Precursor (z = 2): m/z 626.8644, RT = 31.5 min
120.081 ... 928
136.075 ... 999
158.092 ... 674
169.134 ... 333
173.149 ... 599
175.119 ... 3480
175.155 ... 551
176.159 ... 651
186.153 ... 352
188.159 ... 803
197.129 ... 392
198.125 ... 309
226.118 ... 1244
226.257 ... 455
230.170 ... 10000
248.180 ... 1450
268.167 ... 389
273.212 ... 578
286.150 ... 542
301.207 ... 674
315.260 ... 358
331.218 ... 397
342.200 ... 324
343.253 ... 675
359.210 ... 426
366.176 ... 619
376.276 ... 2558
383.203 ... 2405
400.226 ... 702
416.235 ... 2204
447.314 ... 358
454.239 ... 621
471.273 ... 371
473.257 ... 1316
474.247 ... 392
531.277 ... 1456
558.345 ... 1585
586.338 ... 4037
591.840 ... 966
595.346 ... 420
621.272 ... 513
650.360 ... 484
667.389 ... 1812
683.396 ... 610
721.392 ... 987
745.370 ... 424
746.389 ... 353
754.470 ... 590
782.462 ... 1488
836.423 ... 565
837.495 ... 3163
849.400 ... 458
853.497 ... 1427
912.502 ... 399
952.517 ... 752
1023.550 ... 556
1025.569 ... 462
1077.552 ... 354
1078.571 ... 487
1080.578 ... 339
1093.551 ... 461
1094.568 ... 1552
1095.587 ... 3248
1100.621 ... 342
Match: [TMT6plex]-ADGLPVAPQR
Certainty: firm, 99%
Modified residues: a TMT 6/10/11-plex tag on the N-terminus
Theoretical neutral mass: 1251.7138 Da
Mass error: +0.3 ppm
Intensity explained: 57%
Bonds covered: 8 of 9
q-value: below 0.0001
Source protein: BCL-6 corepressor-like protein 1 (BCORL1, Q5H9F3)
Position in protein: 1068-1077
Species: Homo sapiens
Precursor neutral mass: 1251.714 Da
Order taken from the database: P8-Q9
What each peak is:
120.081 ... 928 <?>
136.075 ... 999 <?>
158.092 ... 674 <y1-NH3>
169.134 ... 333 <?>
173.149 ... 599 <?>
175.119 ... 3480 <y1>
175.155 ... 551 <?>
176.159 ... 651 <?>
186.153 ... 352 <?>
188.159 ... 803 <?>
197.129 ... 392 <?>
198.125 ... 309 <?>
226.118 ... 1244 <?>
226.257 ... 455 <?>
230.170 ... 10000 <intact tag>
248.180 ... 1450 <?>
268.167 ... 389 <int. GLP>
273.212 ... 578 <a1>
286.150 ... 542 <y2-NH3>
301.207 ... 674 <b1>
315.260 ... 358 <?>
331.218 ... 397 <?>
342.200 ... 324 <?>
343.253 ... 675 <?>
359.210 ... 426 <?>
366.176 ... 619 <?>
376.276 ... 2558 <?>
383.203 ... 2405 <y3-NH3>
400.226 ... 702 <y3>
416.235 ... 2204 <b2>
447.314 ... 358 <?>
454.239 ... 621 <y4-NH3>
471.273 ... 371 <y4>
473.257 ... 1316 <b3>
474.247 ... 392 <?>
531.277 ... 1456 <?>
558.345 ... 1585 <a4>
586.338 ... 4037 <b4>
591.840 ... 966 <?>
595.346 ... 420 <?>
621.272 ... 513 <?>
650.360 ... 484 <y6-NH3>
667.389 ... 1812 <y6>
683.396 ... 610 <b5>
721.392 ... 987 <?>
745.370 ... 424 <?>
746.389 ... 353 <?>
754.470 ... 590 <a6>
782.462 ... 1488 <b6>
836.423 ... 565 <?>
837.495 ... 3163 <y8>
849.400 ... 458 <?>
853.497 ... 1427 <b7>
912.502 ... 399 <?>
952.517 ... 752 <y9>
1023.550 ... 556 <?>
1025.569 ... 462 <?>
1077.552 ... 354 <?>
1078.571 ... 487 <?>
1080.578 ... 339 <?>
1093.551 ... 461 <?>
1094.568 ... 1552 <?>
1095.587 ... 3248 <?>
1100.621 ... 342 <?>

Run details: The sample was sourced from Homo sapiens. Sample details: strain: SaOS-2; material: osteosarcoma cells; tmt mix: MST4 overexpression and empty vector control, three replicates each. The enzyme used for digestion was trypsin. The instrument was Orbitrap Fusion, and the fragmentation method was HCD.